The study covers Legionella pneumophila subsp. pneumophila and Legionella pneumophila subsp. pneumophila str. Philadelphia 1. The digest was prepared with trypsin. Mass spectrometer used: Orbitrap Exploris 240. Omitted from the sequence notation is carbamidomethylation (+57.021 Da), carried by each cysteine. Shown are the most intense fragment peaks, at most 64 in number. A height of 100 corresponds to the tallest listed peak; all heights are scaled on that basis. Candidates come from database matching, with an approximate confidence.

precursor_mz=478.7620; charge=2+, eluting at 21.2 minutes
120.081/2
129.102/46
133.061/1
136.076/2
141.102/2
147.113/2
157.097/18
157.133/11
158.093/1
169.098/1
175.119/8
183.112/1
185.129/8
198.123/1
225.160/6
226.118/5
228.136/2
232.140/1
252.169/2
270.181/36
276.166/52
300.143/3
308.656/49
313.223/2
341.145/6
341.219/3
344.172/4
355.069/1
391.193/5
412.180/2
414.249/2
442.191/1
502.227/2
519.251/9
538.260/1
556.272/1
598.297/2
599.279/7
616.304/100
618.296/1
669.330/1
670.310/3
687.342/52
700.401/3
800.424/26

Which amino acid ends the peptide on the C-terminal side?
Arginine (R).

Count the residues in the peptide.
Peptide length = 9 residues.

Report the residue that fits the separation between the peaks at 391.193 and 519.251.
Taking the difference yields 128.058, in agreement with glutamine (Q), residue mass 128.059.

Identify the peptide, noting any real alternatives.
#1 GVIAPQDTR	high

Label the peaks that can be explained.
a2: 129.102
int. AP-28: 141.102
b2: 157.097
int. IA-28: 157.133
y1-17: 158.093
int. AP: 169.098
y1: 175.119
int. IA: 185.129
int. PQ-28: 198.123
int. PQ: 226.118
b3-18: 252.169
b3: 270.181
y2: 276.166
y5-17^2: 300.143
y5^2: 308.656
a4: 313.223
int. PQD: 341.145
b4: 341.219
y6^2: 344.172
y3: 391.193
int. APQD: 412.180
int. PQDT: 442.191
y4-17: 502.227
y4: 519.251
y5-18: 598.297
y5-17: 599.279
y5: 616.304
y6-18: 669.330
y6-17: 670.310
y6: 687.342
y7: 800.424

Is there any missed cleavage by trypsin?
None were missed.

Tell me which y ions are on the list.
y1, y2, y3, y4, y5, y6 and y7.

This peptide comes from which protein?
Propionyl CoA carboxylase beta subunit (lpg1827, Q5ZUH1, Legionella pneumophila), residues 502 to 510.